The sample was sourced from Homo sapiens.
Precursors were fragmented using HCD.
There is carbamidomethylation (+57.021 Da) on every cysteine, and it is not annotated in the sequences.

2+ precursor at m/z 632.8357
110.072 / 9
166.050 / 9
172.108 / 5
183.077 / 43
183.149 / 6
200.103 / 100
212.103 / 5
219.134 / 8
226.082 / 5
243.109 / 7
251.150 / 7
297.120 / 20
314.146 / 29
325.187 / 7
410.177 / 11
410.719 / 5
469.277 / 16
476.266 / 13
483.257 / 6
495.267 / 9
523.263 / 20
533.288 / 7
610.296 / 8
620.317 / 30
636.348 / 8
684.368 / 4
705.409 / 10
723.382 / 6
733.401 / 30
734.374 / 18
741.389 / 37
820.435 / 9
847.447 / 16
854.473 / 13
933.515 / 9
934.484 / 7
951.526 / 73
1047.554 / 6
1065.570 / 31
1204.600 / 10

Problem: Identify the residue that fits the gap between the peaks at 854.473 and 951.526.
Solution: The distance between the peaks is 97.053, which fits the residue mass of proline (P), 97.053.

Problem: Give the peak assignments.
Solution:
- y2 +SL, 219.134
- y4 +HI, 469.277
- y6 +SQ, 684.368
- y7 +G, 741.389
- y8 +L, 854.473
- y9 +P, 951.526
- y9++, 476.266
- y10 +N, 1065.570
- y10++, 533.288
- b2 +AQ, 200.103
- b3 +N, 314.146
- y7-H2O, 723.382
- y9-H2O, 933.515
- y10-H2O, 1047.554
- b2-NH3, 183.077
- b3-NH3, 297.120
- a2, 172.108
- int NP, 212.103
- int QN, 243.109
- int HI, 251.150
- int NPL, 325.187
- int GSQH, 410.177
- int PLGSQ, 483.257
- int PLGSQH, 620.317
- immonium H, 110.072

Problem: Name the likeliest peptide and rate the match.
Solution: {"AQNPLGSQHISL": "almost certain"}

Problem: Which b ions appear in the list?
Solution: b2 and b3.

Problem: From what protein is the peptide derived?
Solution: Sialic acid-binding Ig-like lectin 12 (SIGLEC12, Q96PQ1), residues 448 to 459.